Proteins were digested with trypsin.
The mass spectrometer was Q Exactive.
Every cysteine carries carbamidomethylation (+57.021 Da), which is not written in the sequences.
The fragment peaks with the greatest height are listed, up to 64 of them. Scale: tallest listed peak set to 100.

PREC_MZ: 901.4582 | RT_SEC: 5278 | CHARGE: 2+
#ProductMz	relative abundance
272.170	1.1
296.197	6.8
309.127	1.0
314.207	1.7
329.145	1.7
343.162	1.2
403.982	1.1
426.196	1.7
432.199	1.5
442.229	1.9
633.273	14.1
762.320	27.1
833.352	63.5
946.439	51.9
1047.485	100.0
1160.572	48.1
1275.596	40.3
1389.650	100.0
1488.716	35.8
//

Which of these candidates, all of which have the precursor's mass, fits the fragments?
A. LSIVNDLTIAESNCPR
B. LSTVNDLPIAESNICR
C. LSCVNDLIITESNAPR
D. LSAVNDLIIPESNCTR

Answer: A
Match counts for b and y ions: 12 for A, 0 for B, 1 for C and 0 for D.

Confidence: 99%
Identified fragments: y2 at 272.17, y3 at 432.20, y5 at 633.27, y6 at 762.32, y7 at 833.35, y8 at 946.44, y9 at 1047.49, y10 at 1160.57, y11 at 1275.60, y12 at 1389.65, y13 at 1488.72, b3 at 314.21, b3-18 at 296.20, internal VND at 329.15, internal NDL at 343.16, internal IVND at 442.23